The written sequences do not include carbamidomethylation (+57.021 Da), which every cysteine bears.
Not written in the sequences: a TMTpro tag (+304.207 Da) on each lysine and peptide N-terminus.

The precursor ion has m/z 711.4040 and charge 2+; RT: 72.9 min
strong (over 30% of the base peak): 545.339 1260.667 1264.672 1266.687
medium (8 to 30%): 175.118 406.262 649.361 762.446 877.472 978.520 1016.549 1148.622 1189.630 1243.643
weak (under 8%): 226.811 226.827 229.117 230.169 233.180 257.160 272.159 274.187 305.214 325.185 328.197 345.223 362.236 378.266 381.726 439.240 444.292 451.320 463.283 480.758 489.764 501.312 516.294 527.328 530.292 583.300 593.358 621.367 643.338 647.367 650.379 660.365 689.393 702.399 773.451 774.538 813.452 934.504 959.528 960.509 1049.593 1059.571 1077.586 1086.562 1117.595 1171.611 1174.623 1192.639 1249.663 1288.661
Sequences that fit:
#1 TGWLDTVAVR | 99%
Mods: only the fixed ones
Elemental formula: C58[13C]7H105N15[15N]2O18
Monoisotopic mass: 1420.7999 Da
Mass error: -4.5 ppm
Matched intensity: 44%
Backbone bonds with an ion: 9 of 9
Labelled peaks: y1 +R at 175.12; y2 +V at 274.19; y3 +A at 345.22; y4 +V at 444.29; y5 +T at 545.34; y6 +D at 660.37; y7 +L at 773.45; y8 +W at 959.53; y9 +G at 1016.55; b1 +T at 406.26; b2 +G at 463.28; b3 +W at 649.36; b4 +L at 762.45; b5 +D at 877.47; b6 +T at 978.52; b7 +V at 1077.59; b8 +A at 1148.62; y2-NH3 at 257.16; y3-NH3 at 328.20; y5-H2O at 527.33; y6-NH3 at 643.34; b6-H2O at 960.51; b7-H2O at 1059.57; a1 at 378.27; a3 at 621.37; a7 at 1049.59; precursor-H2O²⁺ at 702.40; internal-LD at 229.12; internal-TVA at 272.16; whole tag at 305.21

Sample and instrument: Digested with trypsin. MS/MS acquired on Orbitrap Fusion Lumos.